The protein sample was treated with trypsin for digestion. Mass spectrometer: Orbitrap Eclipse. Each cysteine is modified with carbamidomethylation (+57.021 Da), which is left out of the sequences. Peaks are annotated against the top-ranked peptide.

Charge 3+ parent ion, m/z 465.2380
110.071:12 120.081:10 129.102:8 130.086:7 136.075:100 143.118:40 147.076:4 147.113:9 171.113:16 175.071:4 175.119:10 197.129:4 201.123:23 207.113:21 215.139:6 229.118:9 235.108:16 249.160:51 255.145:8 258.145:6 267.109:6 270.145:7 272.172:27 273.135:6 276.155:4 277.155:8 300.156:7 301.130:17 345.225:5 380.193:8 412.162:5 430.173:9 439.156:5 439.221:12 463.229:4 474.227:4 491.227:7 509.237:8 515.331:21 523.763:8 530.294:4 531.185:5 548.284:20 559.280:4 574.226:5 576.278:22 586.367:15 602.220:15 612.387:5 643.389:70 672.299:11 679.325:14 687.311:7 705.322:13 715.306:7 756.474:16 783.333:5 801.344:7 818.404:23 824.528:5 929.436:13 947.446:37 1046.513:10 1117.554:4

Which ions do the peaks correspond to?
y_1 +K (147.113); y_2 +E (276.155); y_3 +Y (439.221); y_4 +H (576.278); y_5 +E (705.322); y_6 +L (818.404); y_7 +E (947.446); y_7^2 (474.227); y_8 +V (1046.513); y_8^2 (523.763); y_9 +A (1117.554); y_9^2 (559.280); b_2 +LY (277.155); y_1-H2O (129.102); y_1-NH3 (130.086); y_2-H2O (258.145); y_5-H2O (687.311); y_7-H2O (929.436); a_2 (249.160); internal AV-CO (143.118); internal AV (171.113); internal VE-CO (201.123); internal YA-CO (207.113); internal VE (229.118); internal YA (235.108); internal EH (267.109); internal AVE (300.156); internal LEH (380.193); internal EHY-H2O (412.162); internal EHY (430.173); internal ELEH (509.237); imm. H (110.071); imm. Y (136.075)

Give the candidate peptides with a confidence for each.
LYAVELEHYEK
Match probability: 99%
Likely co-fragmented peptide: YHDDAIMFEPR (3+, m/z 465.21): y_1 (175.119); y_2 (272.172); b_2 (301.130); b_4 (531.185); y_4 (548.284); b_5 (602.220); y_5 (679.325); b_6 (715.306)